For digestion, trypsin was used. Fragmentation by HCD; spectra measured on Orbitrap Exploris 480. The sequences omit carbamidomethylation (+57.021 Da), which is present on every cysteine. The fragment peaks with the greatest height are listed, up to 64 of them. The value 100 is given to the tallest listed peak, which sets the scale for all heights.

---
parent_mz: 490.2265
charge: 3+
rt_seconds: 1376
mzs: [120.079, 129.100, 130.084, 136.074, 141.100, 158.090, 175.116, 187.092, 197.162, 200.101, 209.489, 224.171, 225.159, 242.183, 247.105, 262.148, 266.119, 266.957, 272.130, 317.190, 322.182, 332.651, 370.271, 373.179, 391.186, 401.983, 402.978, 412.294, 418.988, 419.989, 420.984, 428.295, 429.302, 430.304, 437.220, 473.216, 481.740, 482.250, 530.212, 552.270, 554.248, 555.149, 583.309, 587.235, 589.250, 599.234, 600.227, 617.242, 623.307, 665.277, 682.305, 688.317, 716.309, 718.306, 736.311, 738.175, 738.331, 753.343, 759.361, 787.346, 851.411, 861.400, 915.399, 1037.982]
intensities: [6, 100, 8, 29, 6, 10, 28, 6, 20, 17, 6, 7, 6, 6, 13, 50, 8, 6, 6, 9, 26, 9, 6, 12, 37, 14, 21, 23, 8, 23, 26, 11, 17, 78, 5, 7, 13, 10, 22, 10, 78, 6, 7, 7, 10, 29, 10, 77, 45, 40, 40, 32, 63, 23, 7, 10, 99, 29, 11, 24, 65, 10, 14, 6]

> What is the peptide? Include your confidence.
N[Deamidated]REESVAQYESR (firm, 99%)

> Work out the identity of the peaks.
136.074: imm Y
158.090: y1-17
175.116: y1
187.092: y3-18(2+)
200.101: int(AQ)
262.148: y2
272.130: b2
332.651: y5-18(2+)
373.179: a3
391.186: y3
530.212: b4
554.248: y4
589.250: a5
599.234: b5-18
617.242: b5
665.277: y5-17
682.305: y5
688.317: a6
716.309: b6
736.311: y6-17
753.343: y6
787.346: b7
915.399: b8

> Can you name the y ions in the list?
y1, y2, y3, y4, y5 and y6.

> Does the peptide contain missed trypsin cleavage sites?
missed=1; after R2.

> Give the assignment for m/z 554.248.
m/z 554.248 corresponds to y4, i.e. the last 4 residues (YESR), charge 1+.

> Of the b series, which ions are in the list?
b2, b4, b5, b6, b7 and b8.